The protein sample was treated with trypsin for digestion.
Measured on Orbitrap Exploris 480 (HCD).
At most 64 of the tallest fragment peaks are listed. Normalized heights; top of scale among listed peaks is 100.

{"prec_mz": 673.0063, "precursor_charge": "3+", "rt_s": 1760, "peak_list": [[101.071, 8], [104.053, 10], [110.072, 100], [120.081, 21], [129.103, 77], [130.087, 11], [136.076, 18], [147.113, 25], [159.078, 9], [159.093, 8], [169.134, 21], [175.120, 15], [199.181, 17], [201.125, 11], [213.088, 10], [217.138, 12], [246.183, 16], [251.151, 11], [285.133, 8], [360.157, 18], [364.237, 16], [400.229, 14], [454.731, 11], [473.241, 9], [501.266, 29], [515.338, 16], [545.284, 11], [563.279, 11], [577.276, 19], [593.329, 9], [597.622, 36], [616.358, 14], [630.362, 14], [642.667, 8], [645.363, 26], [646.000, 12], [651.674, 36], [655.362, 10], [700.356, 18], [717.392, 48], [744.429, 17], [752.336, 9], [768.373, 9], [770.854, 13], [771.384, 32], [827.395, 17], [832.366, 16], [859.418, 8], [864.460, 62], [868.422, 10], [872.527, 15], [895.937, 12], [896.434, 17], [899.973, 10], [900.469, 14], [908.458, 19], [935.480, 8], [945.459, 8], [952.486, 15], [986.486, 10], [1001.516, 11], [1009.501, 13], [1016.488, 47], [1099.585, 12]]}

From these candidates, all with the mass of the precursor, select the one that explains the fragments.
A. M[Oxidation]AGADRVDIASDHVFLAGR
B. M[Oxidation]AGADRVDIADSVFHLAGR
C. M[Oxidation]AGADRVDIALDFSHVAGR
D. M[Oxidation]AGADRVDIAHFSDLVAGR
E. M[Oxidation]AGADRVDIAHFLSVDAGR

M[Oxidation]AGADRVDIAHFSDLVAGR (D). Number of matched b and y ions: 11 for A, 11 for B, 10 for C, 15 for D and 13 for E.

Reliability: 99%
Marked peaks: Imm-M (104.053) | Imm-H (110.072) | Imm-F (120.081) | y1 (175.120) | y9^2+ (501.266) | y5 (515.338) | b11^2+ (577.276) | y11^2+ (593.329) | y6 (630.362) | p-CH4SO^3+ (651.674) | y13^2+ (700.356) | y7 (717.392) | b8 (832.366) | y8 (864.460) | y17^2+ (899.973) | y17^2+ iso1 (900.469) | y18^2+ (935.480) | b9 (945.459) | b10-CH4SO (952.486) | y9 (1001.516) | b10 (1016.488)